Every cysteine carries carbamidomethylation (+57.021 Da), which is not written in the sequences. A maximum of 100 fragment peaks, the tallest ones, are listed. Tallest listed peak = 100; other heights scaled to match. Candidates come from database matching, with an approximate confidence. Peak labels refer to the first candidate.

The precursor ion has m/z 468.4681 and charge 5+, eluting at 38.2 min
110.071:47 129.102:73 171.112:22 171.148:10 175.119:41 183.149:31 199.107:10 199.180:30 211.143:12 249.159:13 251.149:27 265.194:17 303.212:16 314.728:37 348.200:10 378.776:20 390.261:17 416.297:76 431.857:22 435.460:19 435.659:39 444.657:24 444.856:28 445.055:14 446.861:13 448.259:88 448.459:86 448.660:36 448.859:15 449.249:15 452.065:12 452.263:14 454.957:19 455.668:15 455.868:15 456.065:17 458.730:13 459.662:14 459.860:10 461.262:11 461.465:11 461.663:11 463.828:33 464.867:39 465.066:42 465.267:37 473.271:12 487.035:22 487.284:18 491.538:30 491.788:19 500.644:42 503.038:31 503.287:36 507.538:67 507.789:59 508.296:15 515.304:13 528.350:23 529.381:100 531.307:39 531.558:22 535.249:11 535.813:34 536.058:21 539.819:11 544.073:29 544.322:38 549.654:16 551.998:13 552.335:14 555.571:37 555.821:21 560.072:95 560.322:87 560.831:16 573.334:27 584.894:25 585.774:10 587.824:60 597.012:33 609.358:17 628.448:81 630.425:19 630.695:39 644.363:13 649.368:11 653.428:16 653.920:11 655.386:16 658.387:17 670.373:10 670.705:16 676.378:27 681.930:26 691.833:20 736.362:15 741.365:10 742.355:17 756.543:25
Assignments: 529.381 y4, 448.259 y20^5, 448.459 y20^5 isotope, 628.448 y5, 416.297 y3, 110.071 imm. H, 500.644 y13^3, 465.066 precursor-NH3^5, 175.119 y1, 464.867 precursor-H2O^5, 630.695 y17^3, 314.728 y5^2, 465.267 precursor-NH3^5 isotope, 448.660 y20^5 2nd isotope, 463.828 y8^2, 597.012 y16^3, 573.334 y15^3, 676.378 y18^3, 681.930 y12^2, 756.543 y6, 584.894 y10^2, 528.350 y9^2, 171.112 a2, 378.776 y6^2, 454.957 y12^3, 456.065 precursor-CH4SO^5 2nd isotope, 742.355 b14^2, 390.261 y10^3, 265.194 y4^2, 303.212 y2, 549.654 y14^3, 448.859 y20^5 3rd isotope, 449.249 b4, 455.868 precursor-CH4SO^5 isotope, 455.668 precursor-CH4SO^5, 348.200 internal PLH, 585.774 b11^2, 199.107 b2
Call: TPLHTAAM[Oxidation]HGHLEAVKVLLKR (high)
Calculated mass: 2337.3103 Da
Precursor mass error: -2.7 ppm
Intensity explained: 45%
From protein: Ankyrin repeat domain-containing protein 16 (ANKRD16, Q6P6B7)
Protein's organism: Homo sapiens

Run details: The sample is from Homo sapiens. Digestion enzyme: trypsin. Frag. method: HCD.